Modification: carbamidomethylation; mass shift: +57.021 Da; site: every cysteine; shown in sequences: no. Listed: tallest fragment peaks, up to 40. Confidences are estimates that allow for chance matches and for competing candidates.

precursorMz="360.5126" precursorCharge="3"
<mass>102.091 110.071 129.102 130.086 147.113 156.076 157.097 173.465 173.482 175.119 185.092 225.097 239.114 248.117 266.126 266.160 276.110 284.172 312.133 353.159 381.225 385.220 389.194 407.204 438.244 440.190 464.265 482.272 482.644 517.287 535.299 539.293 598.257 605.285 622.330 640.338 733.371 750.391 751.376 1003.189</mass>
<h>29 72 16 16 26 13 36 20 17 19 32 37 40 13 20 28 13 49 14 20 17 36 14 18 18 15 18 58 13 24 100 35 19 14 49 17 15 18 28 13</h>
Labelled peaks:
- imm. H, 110.071
- y1-H2O, 129.102
- y1-NH3, 130.086
- y1, 147.113
- int. SH, 225.097
- int. TH, 239.114
- int. HQ, 266.126
- y2-H2O, 266.160
- y2, 284.172
- b3, 312.133
- int. SHQ, 353.159
- y3, 385.220
- b4, 440.190
- y4-H2O, 464.265
- y4, 482.272
- y5, 539.293
- b6, 598.257
- y6-H2O, 622.330
- y6, 640.338
- y7-H2O, 750.391
- y7-NH3, 751.376
Proposed sequence: SSHQTGPTHK [confident]
Modified residues: none; Monoisotopic mass: 1078.5156 Da; Precursor error: +0.4 ppm; Matched intensity: 59%; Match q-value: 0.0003; Taxon: Schizosaccharomyces japonicus; Neutral mass: 1078.516 Da

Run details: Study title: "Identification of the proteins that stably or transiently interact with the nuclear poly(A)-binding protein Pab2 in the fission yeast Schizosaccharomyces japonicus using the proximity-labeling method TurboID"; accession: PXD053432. Sample organism: Schizosaccharomyces japonicus. The study asks which proteins stably or transiently associate with the nuclear poly(A)-binding protein Pab2 in fission yeast Schizosaccharomyces japonicus, as part of work on Pab2's role in centromeric heterochromatin. Biotinylated proteins from a strain expressing Pab2-TurboID were compared with those from the untagged parental strain. Sample conditions: material: vegetative cells; genotype: Pab2-TurboID fusion; treatment: bait: Pab2-TurboID proximity labeling; extract: streptavidin enrichment of biotinylated proteins. Protease used: trypsin. Acquisition details: instrument Orbitrap Fusion, fragmentation HCD.